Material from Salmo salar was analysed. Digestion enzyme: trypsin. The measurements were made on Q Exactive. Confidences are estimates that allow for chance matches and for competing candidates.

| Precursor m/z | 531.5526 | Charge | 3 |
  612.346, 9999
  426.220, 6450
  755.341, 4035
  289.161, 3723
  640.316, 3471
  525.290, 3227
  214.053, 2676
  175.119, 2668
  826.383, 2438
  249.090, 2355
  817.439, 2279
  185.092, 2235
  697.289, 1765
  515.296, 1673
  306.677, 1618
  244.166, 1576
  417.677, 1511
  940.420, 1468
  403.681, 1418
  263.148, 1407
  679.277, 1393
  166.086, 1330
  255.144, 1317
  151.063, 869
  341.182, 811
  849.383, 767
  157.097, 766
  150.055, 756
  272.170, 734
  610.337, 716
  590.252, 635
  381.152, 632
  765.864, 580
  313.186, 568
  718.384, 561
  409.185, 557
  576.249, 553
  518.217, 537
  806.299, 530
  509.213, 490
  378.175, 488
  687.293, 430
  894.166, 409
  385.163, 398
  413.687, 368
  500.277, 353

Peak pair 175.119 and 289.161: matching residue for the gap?
For a gap of 114.042, the match is asparagine (N), with residue mass 114.043.

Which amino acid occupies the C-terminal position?
Arginine (R)

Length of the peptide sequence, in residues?
Residue count: 13.

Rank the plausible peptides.
TM(+15.99)M(+15.99)EQNADDVHNR (prob. 99%)

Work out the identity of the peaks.
175.119 y1, 185.092 b2-CH4SO, 249.090 b2, 263.148 y4++, 289.161 y2, 378.175 y6++, 426.220 y3, 525.290 y4, 640.316 y5, 755.341 y6, 826.383 y7, 940.420 y8